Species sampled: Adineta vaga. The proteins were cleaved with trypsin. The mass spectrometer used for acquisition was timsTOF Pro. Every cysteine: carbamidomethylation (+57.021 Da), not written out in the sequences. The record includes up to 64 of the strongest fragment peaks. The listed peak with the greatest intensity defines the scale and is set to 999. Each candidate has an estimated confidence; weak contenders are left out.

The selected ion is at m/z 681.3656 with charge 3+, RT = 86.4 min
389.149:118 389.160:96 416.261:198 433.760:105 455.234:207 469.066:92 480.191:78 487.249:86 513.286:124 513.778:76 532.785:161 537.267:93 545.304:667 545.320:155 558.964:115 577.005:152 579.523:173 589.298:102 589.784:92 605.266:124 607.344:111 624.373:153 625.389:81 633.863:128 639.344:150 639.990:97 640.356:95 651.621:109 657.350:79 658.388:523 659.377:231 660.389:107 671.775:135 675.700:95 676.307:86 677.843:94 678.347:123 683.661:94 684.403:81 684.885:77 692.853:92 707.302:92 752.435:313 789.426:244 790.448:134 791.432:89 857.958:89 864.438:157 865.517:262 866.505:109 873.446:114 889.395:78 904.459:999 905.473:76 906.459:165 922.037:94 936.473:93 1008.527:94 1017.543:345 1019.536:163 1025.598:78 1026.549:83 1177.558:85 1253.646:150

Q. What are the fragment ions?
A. [(904.46, "y7"), (545.30, "y4"), (658.39, "y5"), (1017.54, "y8"), (752.44, "b7"), (865.52, "b8"), (789.43, "y6"), (416.26, "y3"), (624.37, "b6"), (1253.65, "b11"), (513.29, "b9(2+)"), (389.15, "internal-CLD"), (607.34, "b6-NH3"), (589.30, "y9(2+)"), (675.70, "parent-NH3(3+)"), (1008.53, "b9-NH3"), (692.85, "b12(2+)"), (1177.56, "y9")]

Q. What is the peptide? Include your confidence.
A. GKLPDIQICLDMIEQLR [very high]

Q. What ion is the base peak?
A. Peak at m/z 904.459, assigned y7: the last 7 residues (DMIEQLR), charge 1+.

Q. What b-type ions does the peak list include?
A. b6, b7, b8, b9, b11 and b12.

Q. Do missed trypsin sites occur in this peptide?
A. The missed-cleavage count is 1, with no cut after K2.